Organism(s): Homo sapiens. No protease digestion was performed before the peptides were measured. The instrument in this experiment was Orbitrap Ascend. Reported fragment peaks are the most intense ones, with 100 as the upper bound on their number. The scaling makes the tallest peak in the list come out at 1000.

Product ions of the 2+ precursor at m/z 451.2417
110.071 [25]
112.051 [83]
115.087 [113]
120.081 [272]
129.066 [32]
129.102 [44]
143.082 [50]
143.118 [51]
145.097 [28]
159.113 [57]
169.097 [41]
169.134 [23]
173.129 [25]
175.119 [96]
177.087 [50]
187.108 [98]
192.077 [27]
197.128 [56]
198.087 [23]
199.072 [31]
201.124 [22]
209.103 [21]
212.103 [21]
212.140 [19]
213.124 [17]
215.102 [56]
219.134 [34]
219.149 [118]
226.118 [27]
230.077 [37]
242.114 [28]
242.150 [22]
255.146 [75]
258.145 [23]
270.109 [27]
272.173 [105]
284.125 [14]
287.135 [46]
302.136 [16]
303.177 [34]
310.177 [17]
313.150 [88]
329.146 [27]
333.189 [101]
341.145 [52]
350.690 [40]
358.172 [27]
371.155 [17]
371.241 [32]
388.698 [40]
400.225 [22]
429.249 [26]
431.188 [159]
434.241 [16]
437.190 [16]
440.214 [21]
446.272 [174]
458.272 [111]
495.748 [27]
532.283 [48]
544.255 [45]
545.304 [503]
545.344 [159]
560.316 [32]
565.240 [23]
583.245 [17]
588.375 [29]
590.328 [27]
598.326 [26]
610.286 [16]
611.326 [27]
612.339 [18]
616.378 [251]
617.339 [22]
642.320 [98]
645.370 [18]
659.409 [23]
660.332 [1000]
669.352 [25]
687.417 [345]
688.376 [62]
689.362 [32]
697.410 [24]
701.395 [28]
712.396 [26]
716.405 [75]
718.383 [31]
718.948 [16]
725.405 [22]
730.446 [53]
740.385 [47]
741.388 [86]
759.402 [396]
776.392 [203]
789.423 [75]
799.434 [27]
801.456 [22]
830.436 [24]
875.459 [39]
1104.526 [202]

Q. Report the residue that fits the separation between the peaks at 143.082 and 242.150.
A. Observed difference: 99.068. Matching residue: valine (V). Residue mass: 99.068.

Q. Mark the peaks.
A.
115.09: a2
143.08: b2
175.12: y1
242.15: b3
255.15: y2-NH3
272.17: y2
284.13: internal VDS-H2O
302.14: internal VDS
371.24: y3
458.27: y4
545.30: y5
642.32: y6-H2O
660.33: y6
741.39: y7-H2O
759.40: y7
830.44: y8

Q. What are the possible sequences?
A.
#1 AAVDSSVPR [99%]

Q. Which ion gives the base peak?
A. Identity of m/z 660.332: y6 - the last 6 residues (DSSVPR), charge 1+.

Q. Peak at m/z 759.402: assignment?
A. m/z 759.402: y7, the last 7 residues (VDSSVPR), charge 1+.

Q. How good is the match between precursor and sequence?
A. The calculated value is m/z 451.2405, and the resulting error is +2.6 ppm.